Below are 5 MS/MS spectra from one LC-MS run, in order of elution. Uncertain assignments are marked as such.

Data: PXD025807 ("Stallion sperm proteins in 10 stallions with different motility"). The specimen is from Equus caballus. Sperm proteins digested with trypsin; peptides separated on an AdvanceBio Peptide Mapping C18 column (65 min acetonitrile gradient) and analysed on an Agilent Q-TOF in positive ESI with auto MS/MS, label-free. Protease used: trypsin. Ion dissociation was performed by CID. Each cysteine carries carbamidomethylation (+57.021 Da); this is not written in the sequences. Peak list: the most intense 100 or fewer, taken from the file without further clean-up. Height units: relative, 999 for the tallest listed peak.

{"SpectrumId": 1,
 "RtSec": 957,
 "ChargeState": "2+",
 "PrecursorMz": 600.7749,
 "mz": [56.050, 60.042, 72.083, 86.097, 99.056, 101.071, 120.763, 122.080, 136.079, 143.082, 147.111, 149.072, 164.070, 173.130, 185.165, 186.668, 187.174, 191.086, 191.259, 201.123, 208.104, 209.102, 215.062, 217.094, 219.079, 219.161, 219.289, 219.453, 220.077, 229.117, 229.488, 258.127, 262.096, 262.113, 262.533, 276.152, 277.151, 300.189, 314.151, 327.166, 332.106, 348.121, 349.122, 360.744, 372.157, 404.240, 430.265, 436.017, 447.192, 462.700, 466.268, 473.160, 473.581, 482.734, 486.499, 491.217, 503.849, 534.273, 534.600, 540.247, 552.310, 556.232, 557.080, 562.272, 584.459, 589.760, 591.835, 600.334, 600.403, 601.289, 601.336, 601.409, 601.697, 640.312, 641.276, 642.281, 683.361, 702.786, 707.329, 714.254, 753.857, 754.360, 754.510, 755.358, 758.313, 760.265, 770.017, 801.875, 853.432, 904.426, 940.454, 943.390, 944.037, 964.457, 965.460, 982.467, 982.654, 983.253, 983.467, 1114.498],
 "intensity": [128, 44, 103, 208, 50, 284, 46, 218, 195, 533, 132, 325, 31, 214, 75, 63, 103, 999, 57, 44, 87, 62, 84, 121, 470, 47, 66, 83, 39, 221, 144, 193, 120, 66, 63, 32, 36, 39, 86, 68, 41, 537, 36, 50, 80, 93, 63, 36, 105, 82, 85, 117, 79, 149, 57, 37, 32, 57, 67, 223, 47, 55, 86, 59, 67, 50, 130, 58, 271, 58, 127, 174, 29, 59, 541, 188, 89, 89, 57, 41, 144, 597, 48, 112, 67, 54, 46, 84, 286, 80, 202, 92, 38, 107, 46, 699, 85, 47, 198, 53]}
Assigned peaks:
m/z 147.111: y1+ +K
m/z 276.152: y2+ +E
m/z 641.276: y5+ +SDY
m/z 754.360: y6+ +I
m/z 853.432: y7+ +V
m/z 982.467: y8+ +E
m/z 219.079: b2+ +SM
m/z 348.121: b3+ +E
m/z 447.192: b4+ +V
m/z 964.457: y8-H2O+
m/z 482.734: y8-H2O++
m/z 191.086: a2+
m/z 173.130: int IS-CO
m/z 201.123: int IS
m/z 229.117: int EV
m/z 300.189: int VIS
m/z 72.083: V immonium
m/z 86.097: L/I immonium
m/z 349.122: b3+ isotope
m/z 642.281: y5+ isotope
m/z 755.358: y6+ isotope
m/z 965.460: y8-H2O+ isotope
m/z 983.467: y8+ isotope
Best candidate: SMEVISDYEK (near certain)
Monoisotopic mass: 1199.5380 Da; Protein: Mitochondria-eating protein (SPATA18, A0A3Q2GWW7)

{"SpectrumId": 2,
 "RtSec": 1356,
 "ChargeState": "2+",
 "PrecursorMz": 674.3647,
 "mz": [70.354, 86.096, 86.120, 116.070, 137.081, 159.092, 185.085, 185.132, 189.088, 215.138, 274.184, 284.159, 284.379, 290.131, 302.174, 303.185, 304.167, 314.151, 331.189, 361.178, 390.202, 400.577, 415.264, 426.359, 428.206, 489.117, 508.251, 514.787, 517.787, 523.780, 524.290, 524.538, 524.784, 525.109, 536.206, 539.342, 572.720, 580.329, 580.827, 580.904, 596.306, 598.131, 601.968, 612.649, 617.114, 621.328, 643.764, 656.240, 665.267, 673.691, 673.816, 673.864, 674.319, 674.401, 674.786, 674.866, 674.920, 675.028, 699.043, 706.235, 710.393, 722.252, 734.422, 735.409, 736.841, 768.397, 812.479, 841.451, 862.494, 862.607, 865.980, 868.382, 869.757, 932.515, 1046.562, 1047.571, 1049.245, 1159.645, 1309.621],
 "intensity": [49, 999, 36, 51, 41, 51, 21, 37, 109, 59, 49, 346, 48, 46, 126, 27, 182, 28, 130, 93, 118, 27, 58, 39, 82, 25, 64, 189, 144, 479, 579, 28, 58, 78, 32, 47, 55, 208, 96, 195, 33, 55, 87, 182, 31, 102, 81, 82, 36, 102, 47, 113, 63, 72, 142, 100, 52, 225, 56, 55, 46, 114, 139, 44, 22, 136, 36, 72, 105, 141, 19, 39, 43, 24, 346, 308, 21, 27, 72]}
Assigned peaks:
m/z 361.178: y3+ +EGR
m/z 508.251: y4+ +F
m/z 621.328: y5+ +I
m/z 734.422: y6+ +L
m/z 862.494: y7+ +Q
m/z 1046.562: y9+ +PS
m/z 523.780: y9++
m/z 1159.645: y10+ +L
m/z 580.329: y10++
m/z 189.088: b2+ +ST
m/z 302.174: b3+ +L
m/z 514.787: y9-H2O++
m/z 284.159: b3-H2O+
m/z 596.306: b6-H2O+
m/z 215.138: int TL
m/z 390.202: int IFE
m/z 86.096: L/I immonium
m/z 580.827: y10++ isotope
m/z 1047.571: y9+ isotope
Best candidate: STLPSQLIFEGR (near certain)
Monoisotopic mass: 1346.7194 Da; Protein: Zonadhesin (ZAN, A0A9L0S0J2)

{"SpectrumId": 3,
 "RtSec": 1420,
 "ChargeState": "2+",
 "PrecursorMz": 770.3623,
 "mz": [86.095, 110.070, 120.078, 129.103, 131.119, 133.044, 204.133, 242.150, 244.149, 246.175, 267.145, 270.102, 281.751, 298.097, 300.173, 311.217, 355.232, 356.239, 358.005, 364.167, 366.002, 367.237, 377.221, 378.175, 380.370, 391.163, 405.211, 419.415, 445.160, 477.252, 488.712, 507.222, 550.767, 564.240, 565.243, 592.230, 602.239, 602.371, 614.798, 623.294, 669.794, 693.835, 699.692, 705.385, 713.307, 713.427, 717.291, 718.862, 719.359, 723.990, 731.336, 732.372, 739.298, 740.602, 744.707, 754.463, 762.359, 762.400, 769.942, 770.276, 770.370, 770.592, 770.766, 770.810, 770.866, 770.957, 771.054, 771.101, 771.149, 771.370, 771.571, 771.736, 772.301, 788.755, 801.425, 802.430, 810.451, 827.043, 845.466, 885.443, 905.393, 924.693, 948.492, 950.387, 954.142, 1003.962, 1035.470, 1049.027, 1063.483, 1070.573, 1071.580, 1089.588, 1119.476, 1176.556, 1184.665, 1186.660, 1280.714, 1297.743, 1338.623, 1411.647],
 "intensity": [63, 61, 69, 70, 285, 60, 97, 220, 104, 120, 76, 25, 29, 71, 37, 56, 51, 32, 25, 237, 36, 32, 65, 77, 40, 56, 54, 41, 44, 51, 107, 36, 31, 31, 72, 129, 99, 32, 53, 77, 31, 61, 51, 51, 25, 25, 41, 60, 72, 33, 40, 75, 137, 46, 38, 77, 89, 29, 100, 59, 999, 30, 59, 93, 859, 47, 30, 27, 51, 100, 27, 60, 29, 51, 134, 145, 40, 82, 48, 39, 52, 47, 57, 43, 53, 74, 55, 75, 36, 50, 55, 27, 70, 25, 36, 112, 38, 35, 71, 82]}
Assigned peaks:
m/z 204.133: y2+ +GK
m/z 364.167: y3+ +C
m/z 477.252: y4+ +L
m/z 801.425: y7+ +PNL
m/z 948.492: y8+ +F
m/z 623.294: y10++ +CH
m/z 592.230: b4+
m/z 739.298: b5+ +F
m/z 950.387: b7+ +PN
m/z 1063.483: b8+ +L
m/z 1176.556: b9+ +L
m/z 129.103: y1-H2O+
m/z 267.145: a2+
m/z 564.240: a4+
m/z 445.160: int FCH
m/z 86.095: L/I immonium
m/z 110.070: H immonium
m/z 120.078: F immonium
m/z 133.044: C(cam) immonium
Best candidate: FFCHFPNLLCGK (near certain)
Monoisotopic mass: 1538.7163 Da

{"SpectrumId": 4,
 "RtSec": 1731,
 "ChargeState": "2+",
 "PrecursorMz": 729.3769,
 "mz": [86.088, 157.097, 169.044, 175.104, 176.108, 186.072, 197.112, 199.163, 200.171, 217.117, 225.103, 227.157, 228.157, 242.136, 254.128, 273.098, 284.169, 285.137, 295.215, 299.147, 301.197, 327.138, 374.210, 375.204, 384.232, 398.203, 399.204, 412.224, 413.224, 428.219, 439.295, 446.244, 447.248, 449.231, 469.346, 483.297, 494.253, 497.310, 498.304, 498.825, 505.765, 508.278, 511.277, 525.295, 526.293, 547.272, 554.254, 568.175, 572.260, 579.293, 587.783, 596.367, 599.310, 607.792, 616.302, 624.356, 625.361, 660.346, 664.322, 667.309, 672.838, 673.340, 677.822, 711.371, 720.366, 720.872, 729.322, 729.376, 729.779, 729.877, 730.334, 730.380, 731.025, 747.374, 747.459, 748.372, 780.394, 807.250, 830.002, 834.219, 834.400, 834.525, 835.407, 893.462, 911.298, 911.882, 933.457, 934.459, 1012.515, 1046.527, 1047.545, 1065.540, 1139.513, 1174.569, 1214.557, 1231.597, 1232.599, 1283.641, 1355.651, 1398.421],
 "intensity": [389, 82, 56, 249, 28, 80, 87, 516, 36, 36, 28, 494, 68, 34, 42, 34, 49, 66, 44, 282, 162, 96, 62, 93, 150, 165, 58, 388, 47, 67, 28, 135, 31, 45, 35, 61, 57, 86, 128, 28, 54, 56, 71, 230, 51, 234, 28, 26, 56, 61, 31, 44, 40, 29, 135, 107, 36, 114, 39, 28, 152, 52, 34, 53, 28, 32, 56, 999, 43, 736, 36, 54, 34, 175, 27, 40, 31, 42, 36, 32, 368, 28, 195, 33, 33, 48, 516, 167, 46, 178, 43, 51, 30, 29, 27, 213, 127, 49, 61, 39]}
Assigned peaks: nothing assigned
Best candidate: unassigned

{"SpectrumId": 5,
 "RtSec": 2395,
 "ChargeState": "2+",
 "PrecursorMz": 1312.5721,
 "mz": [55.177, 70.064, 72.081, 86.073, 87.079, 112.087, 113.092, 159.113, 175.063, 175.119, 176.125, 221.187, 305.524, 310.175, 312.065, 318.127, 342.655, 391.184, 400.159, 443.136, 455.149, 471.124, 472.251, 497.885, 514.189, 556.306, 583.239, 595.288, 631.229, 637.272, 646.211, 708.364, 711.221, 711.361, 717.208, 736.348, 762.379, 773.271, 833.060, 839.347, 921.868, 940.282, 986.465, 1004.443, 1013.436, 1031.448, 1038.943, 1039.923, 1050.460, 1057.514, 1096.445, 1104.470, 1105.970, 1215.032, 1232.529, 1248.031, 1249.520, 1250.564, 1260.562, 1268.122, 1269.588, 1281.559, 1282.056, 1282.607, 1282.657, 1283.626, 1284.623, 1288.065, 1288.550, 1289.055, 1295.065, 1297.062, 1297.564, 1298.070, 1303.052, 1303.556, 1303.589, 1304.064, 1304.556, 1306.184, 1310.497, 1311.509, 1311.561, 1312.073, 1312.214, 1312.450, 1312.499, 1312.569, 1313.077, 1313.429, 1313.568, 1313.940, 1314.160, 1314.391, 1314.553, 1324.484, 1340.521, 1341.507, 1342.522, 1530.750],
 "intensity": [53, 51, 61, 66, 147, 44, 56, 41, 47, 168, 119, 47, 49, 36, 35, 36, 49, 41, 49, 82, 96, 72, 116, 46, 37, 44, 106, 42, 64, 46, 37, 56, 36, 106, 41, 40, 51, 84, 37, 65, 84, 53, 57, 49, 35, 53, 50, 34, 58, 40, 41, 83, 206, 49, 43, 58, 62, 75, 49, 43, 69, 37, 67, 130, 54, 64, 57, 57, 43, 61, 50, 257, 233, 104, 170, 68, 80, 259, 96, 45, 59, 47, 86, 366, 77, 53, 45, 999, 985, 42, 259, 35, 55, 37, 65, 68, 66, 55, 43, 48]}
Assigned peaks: nothing assigned
Best candidate: no reliable match